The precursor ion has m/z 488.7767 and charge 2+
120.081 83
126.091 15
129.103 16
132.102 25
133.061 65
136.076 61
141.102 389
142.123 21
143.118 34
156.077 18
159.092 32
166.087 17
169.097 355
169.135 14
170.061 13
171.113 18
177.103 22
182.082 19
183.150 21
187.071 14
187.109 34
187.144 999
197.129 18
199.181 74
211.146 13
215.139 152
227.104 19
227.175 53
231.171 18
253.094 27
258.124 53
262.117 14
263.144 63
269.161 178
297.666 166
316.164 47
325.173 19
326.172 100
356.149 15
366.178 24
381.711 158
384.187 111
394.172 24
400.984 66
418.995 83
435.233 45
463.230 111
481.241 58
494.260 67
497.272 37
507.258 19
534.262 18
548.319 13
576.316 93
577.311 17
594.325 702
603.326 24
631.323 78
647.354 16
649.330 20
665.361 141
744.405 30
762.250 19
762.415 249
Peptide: TLPAPLDHI
Chance of being right: 99%
Alternatives: none close
PTMs: none | Chemical formula: C45H73N11O13 | Mass error: -0.1 ppm | Bonds covered: 7 of 8 | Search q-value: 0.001 | Protein's organism: Homo sapiens | Measured neutral mass: 975.539 Da | Specificity: one end was not made by the enzyme
What each peak is: a2 = 187.144 | y5 = 594.325 | internal PA-28 = 141.102 | internal PA = 169.097 | y7 = 762.415 | y2 = 269.161 | y5(2+) = 297.666 | y7(2+) = 381.711 | b2 = 215.139 | y6 = 665.361 | y3 = 384.187 | internal PLDH = 463.230 | internal PLD = 326.172 | y5-18 = 576.316 | internal PAPLDH = 631.323 | internal PAPLD = 494.260 | y4 = 497.272 | y7-18 = 744.405 | internal DH = 253.094 | y1 = 132.102 | y3-18 = 366.178 | internal LP-28 = 183.150 | b2-18 = 197.129 | y6-18 = 647.354 | internal LP = 211.146

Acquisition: Species of origin: Homo sapiens. Metaproteomics of stool from recurrent Clostridioides difficile infection patients treated with lyophilized fecal microbiota transplant (LFMT) or lyophilized sterile fecal filtrate (LSFF), at baseline and 24 weeks after treatment. The investigational products themselves were also compared, split into soluble and insoluble fractions. The runs here appear to be the investigational product fractions. The proteins were cleaved with trypsin. How were the spectra acquired? On Orbitrap Exploris 480, using HCD.